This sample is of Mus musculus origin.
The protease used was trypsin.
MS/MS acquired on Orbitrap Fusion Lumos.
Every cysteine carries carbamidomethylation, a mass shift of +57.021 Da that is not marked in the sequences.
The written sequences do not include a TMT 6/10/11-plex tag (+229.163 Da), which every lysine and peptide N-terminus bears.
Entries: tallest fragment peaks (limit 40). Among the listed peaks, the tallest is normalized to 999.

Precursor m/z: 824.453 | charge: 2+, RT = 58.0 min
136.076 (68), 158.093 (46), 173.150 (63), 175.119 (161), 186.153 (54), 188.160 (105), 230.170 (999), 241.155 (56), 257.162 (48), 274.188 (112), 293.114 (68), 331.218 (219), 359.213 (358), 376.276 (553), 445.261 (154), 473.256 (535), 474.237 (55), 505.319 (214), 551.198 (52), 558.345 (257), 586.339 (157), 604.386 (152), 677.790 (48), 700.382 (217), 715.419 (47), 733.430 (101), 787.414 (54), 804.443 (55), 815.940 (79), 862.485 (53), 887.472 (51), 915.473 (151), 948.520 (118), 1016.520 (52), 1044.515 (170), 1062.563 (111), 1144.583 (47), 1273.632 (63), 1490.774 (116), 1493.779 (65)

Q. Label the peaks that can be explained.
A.
376.276 y_1
505.319 y_2
604.386 y_3
733.430 y_4
948.520 y_6
1062.563 y_7
359.213 b_1
473.256 b_2
586.339 b_3
700.382 b_4
787.414 b_5
915.473 b_6
1044.515 b_7
715.419 y_4-H2O
331.218 a_1
445.261 a_2
558.345 a_3
887.472 a_6
1016.520 a_7
815.940 prec-NH3^2+
230.170 cleaved tag

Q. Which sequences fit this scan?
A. ENINSQEVEK (near certain)

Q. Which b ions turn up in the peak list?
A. b1, b2, b3, b4, b5, b6 and b7.